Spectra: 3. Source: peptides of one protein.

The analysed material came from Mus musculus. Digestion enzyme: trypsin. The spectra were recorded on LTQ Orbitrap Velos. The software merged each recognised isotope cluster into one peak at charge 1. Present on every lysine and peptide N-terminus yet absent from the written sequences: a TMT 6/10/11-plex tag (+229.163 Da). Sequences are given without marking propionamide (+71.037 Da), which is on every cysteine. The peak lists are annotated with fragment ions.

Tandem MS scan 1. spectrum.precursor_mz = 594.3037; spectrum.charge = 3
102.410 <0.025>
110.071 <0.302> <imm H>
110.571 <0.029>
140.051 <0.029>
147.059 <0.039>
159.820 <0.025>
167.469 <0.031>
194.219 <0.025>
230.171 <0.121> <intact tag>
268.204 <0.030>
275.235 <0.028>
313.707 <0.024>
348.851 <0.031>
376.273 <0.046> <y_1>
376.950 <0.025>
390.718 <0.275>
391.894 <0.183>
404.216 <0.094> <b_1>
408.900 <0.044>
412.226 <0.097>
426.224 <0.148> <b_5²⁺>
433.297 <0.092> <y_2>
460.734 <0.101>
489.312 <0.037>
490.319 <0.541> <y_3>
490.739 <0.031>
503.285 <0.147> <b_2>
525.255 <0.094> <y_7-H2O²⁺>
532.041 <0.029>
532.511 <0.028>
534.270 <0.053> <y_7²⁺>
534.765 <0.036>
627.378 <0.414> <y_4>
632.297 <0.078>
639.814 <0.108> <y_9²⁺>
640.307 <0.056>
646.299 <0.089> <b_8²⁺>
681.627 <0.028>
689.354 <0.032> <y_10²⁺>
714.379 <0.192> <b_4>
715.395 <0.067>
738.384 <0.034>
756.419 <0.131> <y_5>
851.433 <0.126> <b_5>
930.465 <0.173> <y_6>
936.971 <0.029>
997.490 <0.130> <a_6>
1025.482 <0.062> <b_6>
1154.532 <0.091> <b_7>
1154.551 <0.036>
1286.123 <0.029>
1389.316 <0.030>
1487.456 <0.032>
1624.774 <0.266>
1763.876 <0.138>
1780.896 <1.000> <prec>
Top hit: CVPNHCEHGGK
Match confidence: high

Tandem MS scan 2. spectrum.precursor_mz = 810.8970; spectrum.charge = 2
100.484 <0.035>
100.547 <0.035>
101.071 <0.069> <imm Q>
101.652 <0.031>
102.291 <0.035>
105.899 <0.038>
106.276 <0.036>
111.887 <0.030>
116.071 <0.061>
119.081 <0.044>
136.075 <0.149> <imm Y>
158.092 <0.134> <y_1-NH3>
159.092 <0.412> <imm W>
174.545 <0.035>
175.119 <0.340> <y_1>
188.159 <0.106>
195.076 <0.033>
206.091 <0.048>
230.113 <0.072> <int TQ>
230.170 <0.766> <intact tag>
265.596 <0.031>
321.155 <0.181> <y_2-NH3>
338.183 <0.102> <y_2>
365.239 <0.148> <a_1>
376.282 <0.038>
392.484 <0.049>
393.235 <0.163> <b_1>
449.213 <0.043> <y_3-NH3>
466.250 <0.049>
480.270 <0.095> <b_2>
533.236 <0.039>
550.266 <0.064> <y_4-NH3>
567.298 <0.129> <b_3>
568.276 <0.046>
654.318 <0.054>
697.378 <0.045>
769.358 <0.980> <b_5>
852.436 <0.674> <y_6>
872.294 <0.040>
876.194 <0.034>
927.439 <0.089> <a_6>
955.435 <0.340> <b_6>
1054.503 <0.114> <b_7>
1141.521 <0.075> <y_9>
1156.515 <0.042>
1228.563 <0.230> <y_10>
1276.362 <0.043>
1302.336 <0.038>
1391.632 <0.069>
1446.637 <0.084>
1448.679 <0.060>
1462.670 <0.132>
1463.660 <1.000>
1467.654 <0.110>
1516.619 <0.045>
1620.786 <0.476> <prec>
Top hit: YSSSDWVTQYR
Match confidence: high

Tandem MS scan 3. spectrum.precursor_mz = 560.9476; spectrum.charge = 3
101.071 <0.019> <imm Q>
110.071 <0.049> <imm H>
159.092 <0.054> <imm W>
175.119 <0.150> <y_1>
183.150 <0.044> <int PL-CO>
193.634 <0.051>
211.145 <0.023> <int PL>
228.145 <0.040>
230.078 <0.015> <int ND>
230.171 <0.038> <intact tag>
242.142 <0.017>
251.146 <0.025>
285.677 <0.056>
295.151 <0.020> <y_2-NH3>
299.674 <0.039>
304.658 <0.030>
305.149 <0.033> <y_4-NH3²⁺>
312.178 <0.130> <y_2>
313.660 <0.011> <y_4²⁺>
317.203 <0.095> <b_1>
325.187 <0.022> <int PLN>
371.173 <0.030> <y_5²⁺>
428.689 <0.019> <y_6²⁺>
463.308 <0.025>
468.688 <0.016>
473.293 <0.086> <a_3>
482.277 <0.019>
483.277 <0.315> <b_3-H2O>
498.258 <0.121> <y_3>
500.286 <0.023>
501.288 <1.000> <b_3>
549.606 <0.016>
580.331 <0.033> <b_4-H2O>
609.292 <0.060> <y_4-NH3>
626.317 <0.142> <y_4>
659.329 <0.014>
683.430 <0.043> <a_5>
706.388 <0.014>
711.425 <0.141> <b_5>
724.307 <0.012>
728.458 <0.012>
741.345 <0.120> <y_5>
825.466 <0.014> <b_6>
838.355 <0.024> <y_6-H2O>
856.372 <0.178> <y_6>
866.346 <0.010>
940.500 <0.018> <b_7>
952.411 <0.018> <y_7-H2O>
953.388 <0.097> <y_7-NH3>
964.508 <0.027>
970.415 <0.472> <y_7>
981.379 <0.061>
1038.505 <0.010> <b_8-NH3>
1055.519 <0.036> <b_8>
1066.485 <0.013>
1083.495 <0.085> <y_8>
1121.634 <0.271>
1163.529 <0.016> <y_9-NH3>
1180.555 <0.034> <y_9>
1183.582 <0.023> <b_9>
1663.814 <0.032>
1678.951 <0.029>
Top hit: SPSPLNDDQWHR
Match confidence: high

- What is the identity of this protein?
  Contactin-associated protein-like 2 (Cntnap2, Q9CPW0).

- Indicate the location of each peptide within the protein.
  YSSSDWVTQYR (104-114), CVPNHCEHGGK (558-568), SPSPLNDDQWHR (873-884).

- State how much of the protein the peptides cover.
  They cover 34 of 1332 residues (3%).